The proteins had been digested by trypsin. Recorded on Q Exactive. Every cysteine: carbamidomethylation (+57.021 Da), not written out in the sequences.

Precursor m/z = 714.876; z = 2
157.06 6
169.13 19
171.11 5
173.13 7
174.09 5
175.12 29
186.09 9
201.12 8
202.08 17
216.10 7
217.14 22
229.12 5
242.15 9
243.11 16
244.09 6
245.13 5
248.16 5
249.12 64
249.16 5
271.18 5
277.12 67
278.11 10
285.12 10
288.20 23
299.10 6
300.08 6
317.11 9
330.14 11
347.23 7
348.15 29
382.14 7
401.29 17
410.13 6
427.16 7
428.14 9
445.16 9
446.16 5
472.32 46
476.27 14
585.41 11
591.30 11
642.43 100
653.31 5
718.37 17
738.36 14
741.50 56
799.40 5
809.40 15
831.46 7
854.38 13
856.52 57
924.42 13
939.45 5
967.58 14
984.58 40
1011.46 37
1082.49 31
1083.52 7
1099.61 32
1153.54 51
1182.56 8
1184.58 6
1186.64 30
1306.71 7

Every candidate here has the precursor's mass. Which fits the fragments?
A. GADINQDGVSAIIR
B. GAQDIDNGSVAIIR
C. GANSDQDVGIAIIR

C, that is, GANSDQDVGIAIIR.

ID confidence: 99%
Peak annotations:
- GI internal, 171.11
- NS-CO internal, 174.09
- y1, 175.12
- NS internal, 202.08
- DQ-CO internal, 216.10
- GIA internal, 242.15
- b3, 243.11
- DQ internal, 244.09
- y2-NH3, 271.18
- y2, 288.20
- NSD-H2O internal, 299.10
- NSD internal, 317.11
- b4, 330.14
- y3, 401.29
- b5-H2O, 427.16
- b5-NH3, 428.14
- b5, 445.16
- y4, 472.32
- y5, 585.41
- y6, 642.43
- y7, 741.50
- y8, 856.52
- y9, 984.58
- y10, 1099.61
- y11, 1186.64